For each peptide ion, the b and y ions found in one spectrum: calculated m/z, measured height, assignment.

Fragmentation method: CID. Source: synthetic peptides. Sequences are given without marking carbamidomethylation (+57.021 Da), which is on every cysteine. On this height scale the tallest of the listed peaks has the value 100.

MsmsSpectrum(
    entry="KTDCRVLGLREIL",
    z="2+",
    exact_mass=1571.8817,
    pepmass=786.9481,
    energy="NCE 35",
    mz=np.array([614.863, 721.401, 672.377, 664.859, 700.435, 912.588, 813.519, 722.901, 600.338, 661.309, 873.461, 1043.567, 530.330, 643.414, 760.377, 1343.746, 522.287, 1228.719, 345.177, 534.848, 437.234, 930.483, 1068.689, 407.263, 505.208, 1199.668, 1328.710, 374.229, 245.186, 230.150, 1444.794, 1441.794]),
    abundance=np.array([100, 23, 19, 13, 8, 8, 6, 5, 5, 3, 3, 2, 2, 2, 2, 2, 1, 1, 1, 1, 1, 1, 1, 1, 1, 1, 1, 1, 1, 1, 1, 1]),
    assignment=["y10++", "b12++", "y11++", "b11++", "y6", "y8", "y7", "y12++", "b10++", "b5", "b7", "b9", "y4", "y5", "b6", "y11", "b9++", "y10", "b3", "y9++", "b7++", "b8", "y9", "y7++", "b4", "b10", "b11", "y3", "y2", "b2", "y12", "b12"]
)

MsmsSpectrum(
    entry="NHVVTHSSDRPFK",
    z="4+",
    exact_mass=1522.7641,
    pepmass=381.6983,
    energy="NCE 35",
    mz=np.array([418.717, 375.201, 424.895, 252.109, 537.770, 294.181, 487.246, 325.167, 470.581, 351.178, 274.171, 344.680, 391.872, 276.150, 450.246, 358.849, 587.304, 147.113, 331.685, 489.225, 547.335, 551.294, 410.871, 836.426, 431.712, 250.470, 176.092, 749.394, 288.144, 689.337, 221.459, 183.117, 196.121, 662.362]),
    abundance=np.array([100, 56, 55, 41, 37, 35, 31, 29, 25, 24, 18, 15, 14, 13, 11, 9, 8, 8, 7, 5, 4, 4, 3, 2, 2, 2, 2, 2, 1, 1, 1, 1, 1, 1]),
    assignment=["y7++", "y6++", "y11+++", "b2", "y9++", "y2", "y8++", "y8+++", "y12+++", "b3", "y4++", "b6++", "y10+++", "b5++", "b4", "y9+++", "y10++", "y1", "y5++", "b9++", "y4", "b5", "b11+++", "y7", "b8++", "y6+++", "b3++", "y6", "b8+++", "b12++", "y5+++", "y4+++", "y3++", "y5"]
)

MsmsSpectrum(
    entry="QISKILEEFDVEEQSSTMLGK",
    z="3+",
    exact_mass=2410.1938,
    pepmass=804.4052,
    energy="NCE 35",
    mz=np.array([1104.541, 723.371, 844.923, 780.893, 980.472, 636.339, 716.372, 851.429, 1109.514, 1133.051, 549.307, 982.478, 888.439, 1047.999, 448.259, 931.955, 317.218, 651.851, 602.316, 864.885, 1203.626, 1085.533, 1208.583, 683.445, 1302.694, 662.308, 1088.599, 1323.610, 1431.737, 812.488, 555.261, 457.277, 941.530, 471.269, 570.361, 735.843, 329.182, 242.150, 426.218, 921.427, 342.226, 604.795, 1560.779, 362.189, 275.157, 1142.075]),
    abundance=np.array([100, 39, 25, 24, 24, 23, 23, 21, 20, 20, 17, 16, 16, 15, 13, 12, 12, 11, 9, 8, 7, 7, 6, 6, 6, 6, 5, 5, 4, 4, 4, 3, 3, 3, 2, 2, 2, 2, 2, 2, 2, 1, 1, 1, 1, 1]),
    assignment=["b19++", "y7", "b14++", "b13++", "y9", "y6", "b12++", "y8", "y10", "b20++", "y5", "b17++", "b15++", "b18++", "y4", "b16++", "y3", "b11++", "b10++", "y15++", "b10", "y19++", "y11", "b6", "b11", "y12++", "b9", "y12", "b12", "b7", "y10++", "b4", "b8", "b8++", "b5", "y13++", "b3", "b2", "y8++", "y16++", "b6++", "y11++", "b13", "y7++", "y5++", "y20++"]
)

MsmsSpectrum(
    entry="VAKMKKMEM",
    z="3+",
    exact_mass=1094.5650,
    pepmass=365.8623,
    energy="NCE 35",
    mz=np.array([498.756, 463.237, 473.764, 171.113, 150.058, 150.108, 333.669, 797.372, 399.190, 279.101, 538.236, 409.243, 410.141, 430.248, 666.331, 299.208, 686.438, 558.343, 817.479]),
    abundance=np.array([100, 19, 10, 2, 2, 2, 2, 1, 1, 1, 1, 1, 1, 1, 1, 1, 1, 1, 1]),
    assignment=["y8++", "y7++", "b8++", "b2", "y1", "b3++", "y5++", "y6", "y6++", "y2", "y4", "b7++", "y3", "b4", "y5", "b3", "b6", "b5", "b7"]
)

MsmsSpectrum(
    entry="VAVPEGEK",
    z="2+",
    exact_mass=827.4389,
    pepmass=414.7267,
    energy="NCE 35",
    mz=np.array([559.272, 658.341, 171.113, 270.181, 329.674, 729.378, 333.177, 280.140, 682.341, 462.219, 496.277, 367.234, 147.113, 365.193, 276.155]),
    abundance=np.array([100, 73, 45, 39, 24, 12, 2, 2, 1, 1, 1, 1, 1, 1, 1]),
    assignment=["y5", "y6", "b2", "b3", "y6++", "y7", "y3", "y5++", "b7", "y4", "b5", "b4", "y1", "y7++", "y2"]
)

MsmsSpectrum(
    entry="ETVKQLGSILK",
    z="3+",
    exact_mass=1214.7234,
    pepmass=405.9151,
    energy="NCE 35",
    mz=np.array([517.334, 443.790, 460.313, 493.324, 259.171, 630.419, 260.197, 373.281, 379.742, 230.660, 231.098, 147.113, 458.261, 130.602, 378.716, 187.144, 350.205, 543.848, 535.316, 422.232, 586.320, 758.477, 293.663, 699.404, 330.166, 229.634, 756.425, 956.541, 843.457]),
    abundance=np.array([100, 37, 23, 10, 7, 7, 7, 6, 5, 4, 4, 3, 1, 1, 1, 1, 1, 1, 1, 1, 1, 1, 1, 1, 1, 1, 1, 1, 1]),
    assignment=["y5", "y8++", "y4", "y9++", "y5++", "y6", "y2", "y3", "y7++", "y4++", "b2", "y1", "b4", "y2++", "b7++", "y3++", "b6++", "y10++", "b10++", "b8++", "b5", "y7", "b5++", "b6", "b3", "b4++", "b7", "b9", "b8"]
)

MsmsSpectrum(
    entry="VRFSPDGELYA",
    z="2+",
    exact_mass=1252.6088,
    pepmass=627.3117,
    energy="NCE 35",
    mz=np.array([582.788, 1001.505, 253.118, 501.256, 490.277, 764.346, 888.421, 998.447, 366.202, 759.378, 256.177, 702.357, 667.293, 444.714, 403.245, 552.266, 851.378, 495.245, 587.330, 1164.568, 577.777, 1154.548, 351.682, 380.193, 294.169]),
    abundance=np.array([100, 35, 12, 11, 10, 9, 7, 2, 2, 2, 1, 1, 1, 1, 1, 1, 1, 1, 1, 1, 1, 1, 1, 1, 1]),
    assignment=["b10++", "b9", "y2", "b9++", "b4", "y7", "b8", "y9", "y3", "b7", "b2", "b6", "y6", "b8++", "b3", "y5", "y8", "y4", "b5", "b10", "y10++", "y10", "b6++", "b7++", "b5++"]
)

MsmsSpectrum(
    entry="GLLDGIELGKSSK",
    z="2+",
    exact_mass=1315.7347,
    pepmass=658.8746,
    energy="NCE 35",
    mz=np.array([573.822, 918.525, 748.420, 1033.552, 506.293, 619.377, 459.766, 517.280, 321.177, 861.504, 399.224, 698.372, 1146.636, 811.456, 569.329, 449.272, 456.245, 996.572, 1170.636, 1083.604, 284.197, 868.477, 234.145, 630.364, 431.256, 542.306, 374.714, 310.192]),
    abundance=np.array([100, 93, 86, 58, 43, 41, 33, 26, 24, 17, 16, 15, 14, 13, 12, 9, 9, 9, 9, 8, 8, 5, 5, 4, 3, 3, 1, 1]),
    assignment=["y11++", "y9", "y7", "y10", "y5", "y6", "y9++", "y10++", "y3", "y8", "b4", "b7", "y11", "b8", "b6", "y4", "b5", "b10", "b12", "b11", "b3", "b9", "y2", "y12++", "y8++", "b11++", "y7++", "y6++"]
)